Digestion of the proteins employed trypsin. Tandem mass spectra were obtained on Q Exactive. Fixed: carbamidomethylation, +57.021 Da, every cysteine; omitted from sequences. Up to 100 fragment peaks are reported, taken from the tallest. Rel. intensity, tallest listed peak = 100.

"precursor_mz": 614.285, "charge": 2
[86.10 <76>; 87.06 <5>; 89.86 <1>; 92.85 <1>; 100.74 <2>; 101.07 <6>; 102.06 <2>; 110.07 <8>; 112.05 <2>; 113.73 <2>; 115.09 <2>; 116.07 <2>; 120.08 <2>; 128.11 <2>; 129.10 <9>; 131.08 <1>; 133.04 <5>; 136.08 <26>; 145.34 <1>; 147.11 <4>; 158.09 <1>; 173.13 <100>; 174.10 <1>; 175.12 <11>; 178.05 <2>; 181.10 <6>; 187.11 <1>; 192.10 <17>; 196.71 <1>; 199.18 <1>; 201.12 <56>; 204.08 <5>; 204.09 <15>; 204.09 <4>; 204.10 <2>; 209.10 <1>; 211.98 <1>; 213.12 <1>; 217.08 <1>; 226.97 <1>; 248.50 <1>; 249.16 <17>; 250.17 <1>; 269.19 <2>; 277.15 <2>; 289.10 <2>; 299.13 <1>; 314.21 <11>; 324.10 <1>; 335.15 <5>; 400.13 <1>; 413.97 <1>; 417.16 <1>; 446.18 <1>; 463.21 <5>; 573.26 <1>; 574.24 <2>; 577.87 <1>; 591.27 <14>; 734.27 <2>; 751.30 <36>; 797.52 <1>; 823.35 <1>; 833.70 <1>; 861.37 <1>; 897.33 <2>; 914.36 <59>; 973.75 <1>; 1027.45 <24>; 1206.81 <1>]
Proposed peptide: SIIYCQQCR
How sure: confident, 99%
Modifications: only the fixed ones
Theoretical neutral mass: 1226.5536 Da
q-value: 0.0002
Precursor neutral mass: 1226.555 Da
Stretches of unproven order: S1-I2
Peak identities:
imm(L/I): 86.10
imm(Q): 101.07
imm(C(cam)): 133.04
imm(Y): 136.08
y1-17: 158.09
a2: 173.13
y1: 175.12
b2: 201.12
int. IY-28: 249.16
int. IY: 277.15
int. CQ: 289.10
b3: 314.21
int. YC: 324.10
y2: 335.15
int. CQQ: 417.16
y3-17: 446.18
y3: 463.21
y4-18: 573.26
y4-17: 574.24
y4: 591.27
y5-17: 734.27
y5: 751.30
y6-17: 897.33
y6: 914.36
y7: 1027.45